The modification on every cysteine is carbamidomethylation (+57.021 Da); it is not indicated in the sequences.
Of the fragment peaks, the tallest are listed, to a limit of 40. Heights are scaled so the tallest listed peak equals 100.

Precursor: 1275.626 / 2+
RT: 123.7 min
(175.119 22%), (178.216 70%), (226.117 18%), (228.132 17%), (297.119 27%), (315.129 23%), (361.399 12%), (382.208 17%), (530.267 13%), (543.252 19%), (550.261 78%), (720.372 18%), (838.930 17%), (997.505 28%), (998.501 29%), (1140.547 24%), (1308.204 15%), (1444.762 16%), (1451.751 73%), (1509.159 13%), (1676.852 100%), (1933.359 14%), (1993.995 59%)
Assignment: EANLEPGYPQPLTSYGLGIPYDR
Match confidence: 0.90
Could also be: none in contention
Mods: none; Formula: C116H172N28O37; Calculated monoisotopic mass: 2549.2438 Da; Matched intensity: 69%; Bonds covered: 7 of 22; Source protein: Matrix metalloproteinase-15 (MMP15, P51511); Taxon: Homo sapiens; Residues the ladder does not order: E1-N3, L4-E5, P6-Y8, P9-Q10, P11-L17, G18-I19, P20-D22
Annotation: y1 175.12; y4 550.26; y6 720.37; y13 1451.75; y15 1676.85; y15++ 838.93; y18 1994.00; y18++ 997.51; b3 315.13; b3-H2O 297.12; int(PQ) 226.12; int(NL) 228.13; int(PGYPQ) 543.25

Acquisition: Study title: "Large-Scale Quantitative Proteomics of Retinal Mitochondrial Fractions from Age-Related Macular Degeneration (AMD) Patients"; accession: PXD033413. The sample material stems from Homo sapiens. The digestion used trypsin. What were the spectra measured on? Orbitrap Fusion Lumos.